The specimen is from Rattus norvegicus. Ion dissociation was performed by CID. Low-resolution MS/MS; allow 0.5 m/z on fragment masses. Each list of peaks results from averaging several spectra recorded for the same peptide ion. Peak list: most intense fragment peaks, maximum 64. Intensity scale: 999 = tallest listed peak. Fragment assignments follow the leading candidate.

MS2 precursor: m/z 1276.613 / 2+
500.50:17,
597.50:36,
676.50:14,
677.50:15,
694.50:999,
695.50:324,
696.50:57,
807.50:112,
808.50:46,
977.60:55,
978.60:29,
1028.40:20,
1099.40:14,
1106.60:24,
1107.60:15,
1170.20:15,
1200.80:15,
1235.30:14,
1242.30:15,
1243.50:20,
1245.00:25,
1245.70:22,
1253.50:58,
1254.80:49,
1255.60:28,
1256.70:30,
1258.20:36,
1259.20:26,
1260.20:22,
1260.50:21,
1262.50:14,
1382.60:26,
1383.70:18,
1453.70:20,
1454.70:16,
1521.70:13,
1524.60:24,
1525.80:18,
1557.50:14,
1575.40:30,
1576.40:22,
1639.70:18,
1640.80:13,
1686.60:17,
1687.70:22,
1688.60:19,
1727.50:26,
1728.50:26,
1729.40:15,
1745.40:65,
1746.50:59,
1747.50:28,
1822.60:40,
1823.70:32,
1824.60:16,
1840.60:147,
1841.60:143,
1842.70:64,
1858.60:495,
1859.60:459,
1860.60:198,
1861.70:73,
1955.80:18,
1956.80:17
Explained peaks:
- y5, 597.50
- y6, 694.50
- y6 isotope, 695.50
- y7, 807.50
- y7 isotope, 808.50
- y9, 977.60
- y9 isotope, 978.60
- b9, 1028.40
- y10, 1106.60
- y10 isotope, 1107.60
- y11, 1253.50
- y12, 1382.60
- y12 isotope, 1383.70
- y13, 1453.70
- y13 isotope, 1454.70
- y14, 1524.60
- b14, 1575.40
- b14 isotope, 1576.40
- b16-H2O, 1727.50
- b16-H2O isotope, 1728.50
- b17-H2O, 1840.60
- b17-H2O isotope, 1841.60
- b17, 1858.60
- b17 isotope, 1859.60
- b18, 1955.80
- b18 isotope, 1956.80
First choice: IGDSTFYEDAAEFEGLLPPPEVR
Posterior probability: 99%
Other possibilities: none
Modifications: none
Formula: C116H170N26O39
Theoretical neutral mass: 2551.2118 Da
Share of listed intensity explained: 73%
Protein match: Sulfate anion transporter 1 (Slc26a1, P45380)
Position in protein: 520-542